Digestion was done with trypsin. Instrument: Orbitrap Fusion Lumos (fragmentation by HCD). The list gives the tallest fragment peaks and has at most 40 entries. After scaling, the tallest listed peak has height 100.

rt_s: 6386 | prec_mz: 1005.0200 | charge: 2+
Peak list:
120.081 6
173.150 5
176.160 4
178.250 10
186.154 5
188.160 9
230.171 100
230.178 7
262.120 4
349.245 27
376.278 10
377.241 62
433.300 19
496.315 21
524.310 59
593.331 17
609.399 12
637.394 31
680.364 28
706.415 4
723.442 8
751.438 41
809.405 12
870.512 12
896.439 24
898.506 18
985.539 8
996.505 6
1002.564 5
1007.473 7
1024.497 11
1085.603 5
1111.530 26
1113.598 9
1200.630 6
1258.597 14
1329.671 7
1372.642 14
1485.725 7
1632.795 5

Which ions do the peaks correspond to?
120.08 is imm. F | 230.17 is whole tag | 262.12 is internal NF | 349.25 is a1 | 376.28 is y1 | 377.24 is b1 | 433.30 is y2 | 496.32 is a2 | 524.31 is b2 | 593.33 is y3 | 609.40 is a3 | 637.39 is b3 | 680.36 is y4 | 723.44 is a4 | 751.44 is b4 | 809.41 is y5 | 870.51 is a5 | 896.44 is y6 | 898.51 is b5 | 985.54 is b6 | 996.51 is parent-NH3++ | 1007.47 is y7-NH3 | 1024.50 is y7 | 1085.60 is a7 | 1111.53 is y8 | 1113.60 is b7 | 1200.63 is b8 | 1258.60 is y9 | 1329.67 is b9 | 1372.64 is y10 | 1485.73 is y11 | 1632.80 is y12

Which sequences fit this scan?
(tmt)-FFLNFSQSESC(cam)GK(tmt)
Probability correct: 99%
Alternative assignments: none

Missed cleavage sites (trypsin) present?
Count: 0.

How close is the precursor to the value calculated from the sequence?
Error +6.2 ppm vs. calculated m/z 1005.0138.

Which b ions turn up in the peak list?
b1, b2, b3, b4, b5, b6, b7, b8 and b9.

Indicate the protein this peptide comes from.
NADH dehydrogenase (Quinone) (Dhaf_1397, B8FNS8), residues 445 to 457.